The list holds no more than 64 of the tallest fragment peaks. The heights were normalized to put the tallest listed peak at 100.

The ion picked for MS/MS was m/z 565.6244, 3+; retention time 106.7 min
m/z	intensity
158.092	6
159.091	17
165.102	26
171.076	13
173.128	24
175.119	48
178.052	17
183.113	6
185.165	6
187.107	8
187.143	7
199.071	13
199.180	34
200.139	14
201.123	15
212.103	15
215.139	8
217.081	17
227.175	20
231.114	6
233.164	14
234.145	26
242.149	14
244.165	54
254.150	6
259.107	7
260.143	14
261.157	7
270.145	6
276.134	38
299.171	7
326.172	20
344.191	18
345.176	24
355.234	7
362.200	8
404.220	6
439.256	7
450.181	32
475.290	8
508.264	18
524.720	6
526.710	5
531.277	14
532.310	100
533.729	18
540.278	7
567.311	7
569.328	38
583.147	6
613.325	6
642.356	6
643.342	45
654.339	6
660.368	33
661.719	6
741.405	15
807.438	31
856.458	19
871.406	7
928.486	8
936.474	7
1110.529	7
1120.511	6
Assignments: a2 199.180, b2 227.175, y2 234.145, internal QGL 299.171, y3-H2O 344.191, y3-NH3 345.176, b3 355.234, y3 362.200, y7 2+ 404.220, b4-NH3 439.256, y4 475.290, y5 532.310, b5-H2O 567.311, y6-H2O 642.356, y6-NH3 643.342, b6-H2O 654.339, y6 660.368, y7 807.438, b8-NH3 871.406, y8 936.474, y10 1110.529
Peptide candidates:
1) LLQTESSEFQGLQSK [0.99]
Cleavages seen: 10 of 14; Neutral mass: 1693.851 Da

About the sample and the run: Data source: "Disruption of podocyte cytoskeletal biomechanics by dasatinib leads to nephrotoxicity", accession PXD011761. The sample is from Mus musculus. Sample details: strain: conditionally immortalized mouse podocyte line; material: differentiated podocytes (cultured cells); treatment: dasatinib; dose: 2 µM; time: 1 h treatment; extract: phosphotyrosine immunoprecipitation, in-gel trypsin digest. Digestion of the proteins employed trypsin. Spectra were acquired on Q Exactive.